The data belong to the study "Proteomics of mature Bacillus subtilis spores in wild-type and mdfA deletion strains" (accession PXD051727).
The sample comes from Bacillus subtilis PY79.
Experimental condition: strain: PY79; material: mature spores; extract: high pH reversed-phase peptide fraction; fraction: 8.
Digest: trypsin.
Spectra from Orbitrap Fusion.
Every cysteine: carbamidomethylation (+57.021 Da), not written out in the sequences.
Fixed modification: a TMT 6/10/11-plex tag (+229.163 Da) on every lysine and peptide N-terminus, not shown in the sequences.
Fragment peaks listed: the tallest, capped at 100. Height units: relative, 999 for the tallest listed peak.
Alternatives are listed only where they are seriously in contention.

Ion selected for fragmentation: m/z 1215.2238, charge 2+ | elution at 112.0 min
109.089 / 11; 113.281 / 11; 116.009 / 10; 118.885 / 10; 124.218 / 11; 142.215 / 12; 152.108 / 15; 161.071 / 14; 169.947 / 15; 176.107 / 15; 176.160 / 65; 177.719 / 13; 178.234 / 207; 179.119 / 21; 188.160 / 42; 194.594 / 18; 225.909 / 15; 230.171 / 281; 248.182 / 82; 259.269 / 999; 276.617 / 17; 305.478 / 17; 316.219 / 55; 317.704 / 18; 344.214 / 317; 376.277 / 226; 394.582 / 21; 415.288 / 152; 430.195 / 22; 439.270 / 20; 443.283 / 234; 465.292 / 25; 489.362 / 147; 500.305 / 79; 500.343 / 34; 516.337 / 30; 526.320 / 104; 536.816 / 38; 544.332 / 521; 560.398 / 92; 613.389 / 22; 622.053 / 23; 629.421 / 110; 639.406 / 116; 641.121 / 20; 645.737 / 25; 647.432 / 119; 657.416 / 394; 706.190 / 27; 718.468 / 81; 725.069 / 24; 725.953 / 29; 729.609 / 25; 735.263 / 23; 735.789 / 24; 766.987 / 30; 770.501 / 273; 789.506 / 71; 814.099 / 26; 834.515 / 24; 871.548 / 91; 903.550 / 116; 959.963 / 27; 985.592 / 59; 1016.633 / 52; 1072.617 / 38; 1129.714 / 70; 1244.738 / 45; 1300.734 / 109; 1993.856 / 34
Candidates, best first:
1) NVTILTNSLDIINAASALK [99%]
Matched intensity: 64%
Protein match: HTH-type transcriptional regulator IolR (iolR, P46337)
Organism: Bacillus subtilis
Measured neutral mass: 2428.433 Da
Fragment ions:
376.277	y1
489.362	y2
560.398	y3
647.432	y4
718.468	y5
789.506	y6
903.550	y7
1016.633	y8
1129.714	y9
1244.738	y10
344.214	b1
443.283	b2
544.332	b3
657.416	b4
770.501	b5
871.548	b6
985.592	b7
1072.617	b8
1300.734	b10
629.421	y4-H2O
526.320	b3-H2O
639.406	b4-H2O
316.219	a1
415.288	a2
516.337	a3
430.195	NSLD internal
230.171	whole tag